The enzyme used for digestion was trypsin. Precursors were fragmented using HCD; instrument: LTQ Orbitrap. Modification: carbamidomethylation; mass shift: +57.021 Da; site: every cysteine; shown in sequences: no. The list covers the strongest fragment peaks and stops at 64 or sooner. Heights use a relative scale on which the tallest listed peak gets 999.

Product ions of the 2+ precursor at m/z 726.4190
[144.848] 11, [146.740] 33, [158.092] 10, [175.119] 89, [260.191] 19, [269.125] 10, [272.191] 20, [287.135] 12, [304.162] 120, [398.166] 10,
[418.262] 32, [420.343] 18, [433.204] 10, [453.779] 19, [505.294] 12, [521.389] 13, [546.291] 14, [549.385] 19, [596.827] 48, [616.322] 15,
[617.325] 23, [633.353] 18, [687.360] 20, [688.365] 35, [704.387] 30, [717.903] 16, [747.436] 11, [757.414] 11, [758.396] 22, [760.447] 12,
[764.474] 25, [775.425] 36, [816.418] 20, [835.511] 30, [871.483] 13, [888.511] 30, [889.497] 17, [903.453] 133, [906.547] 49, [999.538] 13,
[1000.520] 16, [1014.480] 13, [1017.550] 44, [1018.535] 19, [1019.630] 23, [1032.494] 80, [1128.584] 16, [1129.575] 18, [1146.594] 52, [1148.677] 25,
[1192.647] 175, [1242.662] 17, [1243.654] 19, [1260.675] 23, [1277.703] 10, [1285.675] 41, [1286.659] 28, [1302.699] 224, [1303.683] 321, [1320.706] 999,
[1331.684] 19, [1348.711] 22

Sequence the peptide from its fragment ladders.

The precursor at m/z 726.4190, charge 2+, has a neutral mass of 1450.823 Da.

y series (read from the C-terminus; start 19.018, water plus a proton):
y1 175.119: +156.101 = R
y2 304.162: +129.043 = E
y3 433.204: +129.042 = E
y4 546.291: +113.087 = L/I
y5 617.325: +71.034 = A
y6 688.365: +71.040 = A
y7 816.418: +128.053 = Q
y8 903.453: +87.035 = S
y9 1032.494: +129.041 = E
y10 1192.647: +160.153 = K(+32.06)
y11 1320.706: +128.059 = Q
What remains between the final y ion and the whole peptide (MH+)? 131.12 = V with the terminal +32.06

The b ladder begins at 1.007 (a proton) and is read from the N-terminus:
b 260.191: +259.184 = a stretch that the mass alone does not identify
b 420.343: +160.152 = K(+32.06)
b 549.385: +129.042 = E
b 764.474: +215.089 = tentatively N + T, or Q + S, order unknown
b 835.511: +71.037 = A
b 906.547: +71.036 = A
b 1019.630: +113.083 = L/I
b 1148.677: +129.047 = E
From the final b ion to the full peptide (MH+, water subtracted): 285.14 = tentatively E + R, or V + W, order unknown

This spectrum was matched to [Dimethyl:2H(4)]-VQK[Dimethyl:2H(4)]ESQAALEER, which has a computed mass of 1450.823 Da. The masses do not tell L from I, so that choice is not read from the ladders.

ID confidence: 90%
Matched peaks:
158.092 y1-17
175.119 y1
260.191 b2
287.135 y2-17
304.162 y2
418.262 b7^2
420.343 b3
433.204 y3
453.779 b8^2
505.294 QK[Dimethyl:2H(4)]ES internal
521.389 a4
546.291 y4
549.385 b4
596.827 y10^2
617.325 y5
688.365 y6
717.903 parent-17^2
764.474 b6
816.418 y7
835.511 b7
903.453 y8
906.547 b8
1014.480 y9-18
1019.630 b9
1032.494 y9
1148.677 b10
1192.647 y10
1302.699 y11-18
1303.683 y11-17
1320.706 y11